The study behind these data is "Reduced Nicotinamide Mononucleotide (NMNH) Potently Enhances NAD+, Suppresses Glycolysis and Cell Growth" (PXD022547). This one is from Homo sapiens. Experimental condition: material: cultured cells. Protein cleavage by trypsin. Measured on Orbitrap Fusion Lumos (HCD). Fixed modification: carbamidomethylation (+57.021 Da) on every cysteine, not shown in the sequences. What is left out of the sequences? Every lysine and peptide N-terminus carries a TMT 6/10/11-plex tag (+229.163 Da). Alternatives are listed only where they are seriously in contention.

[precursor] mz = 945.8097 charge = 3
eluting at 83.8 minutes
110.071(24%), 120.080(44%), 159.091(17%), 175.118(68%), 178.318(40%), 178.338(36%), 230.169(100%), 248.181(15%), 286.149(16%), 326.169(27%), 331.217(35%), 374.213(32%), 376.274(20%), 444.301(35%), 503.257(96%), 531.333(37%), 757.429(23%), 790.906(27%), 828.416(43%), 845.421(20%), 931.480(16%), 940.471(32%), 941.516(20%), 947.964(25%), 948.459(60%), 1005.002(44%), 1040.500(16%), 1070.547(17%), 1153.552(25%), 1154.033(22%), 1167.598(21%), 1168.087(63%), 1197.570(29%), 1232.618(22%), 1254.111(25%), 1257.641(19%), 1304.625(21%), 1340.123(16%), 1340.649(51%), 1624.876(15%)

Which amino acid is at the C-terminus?
The residue is arginine (R).

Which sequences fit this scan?
TLSPEFNERFEWELPLDEAQR, 0.99

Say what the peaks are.
imm F at 120.080; imm W at 159.091; y_1 at 175.118; whole tag at 230.169; y_2-NH3 at 286.149; internal-PLD at 326.169; b_1 at 331.217; y_3 at 374.213; b_2 at 444.301; y_4 at 503.257; b_3 at 531.333; b_5 at 757.429; y_7 at 828.416; b_13^2 at 947.964; y_9 at 1070.547